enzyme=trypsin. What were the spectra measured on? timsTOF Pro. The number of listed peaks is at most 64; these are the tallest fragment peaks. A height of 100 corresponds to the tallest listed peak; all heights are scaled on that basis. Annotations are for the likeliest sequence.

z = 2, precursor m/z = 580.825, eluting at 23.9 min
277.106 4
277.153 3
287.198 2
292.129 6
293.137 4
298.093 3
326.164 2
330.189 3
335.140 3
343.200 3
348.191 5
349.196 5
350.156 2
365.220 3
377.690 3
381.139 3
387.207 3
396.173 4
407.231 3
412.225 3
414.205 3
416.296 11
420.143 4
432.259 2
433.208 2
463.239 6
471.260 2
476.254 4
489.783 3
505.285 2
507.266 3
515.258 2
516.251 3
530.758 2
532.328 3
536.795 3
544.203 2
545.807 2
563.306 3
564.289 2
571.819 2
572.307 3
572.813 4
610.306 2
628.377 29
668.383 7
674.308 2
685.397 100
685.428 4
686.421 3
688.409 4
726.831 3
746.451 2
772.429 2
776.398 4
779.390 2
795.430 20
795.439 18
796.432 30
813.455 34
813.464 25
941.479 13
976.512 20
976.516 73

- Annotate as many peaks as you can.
  416.30 (y3), 628.38 (y5), 685.40 (y6), 343.20 (y6++), 813.46 (y7), 407.23 (y7++), 976.52 (y8), 348.19 (b3), 476.25 (b4), 795.44 (y7-H2O), 796.43 (y7-NH3), 536.80 (y9-NH3++), 515.26 (b5-H2O), 571.82 (parent-H2O++), 572.31 (parent-NH3++), 277.15 (internal LY), 292.13 (internal YQ)

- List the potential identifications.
  ALYQGPDLKR (confidence 0.99)

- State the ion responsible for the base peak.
  The ion at m/z 685.397 is y6, corresponding to the last 6 residues (GPDLKR), charge 1+.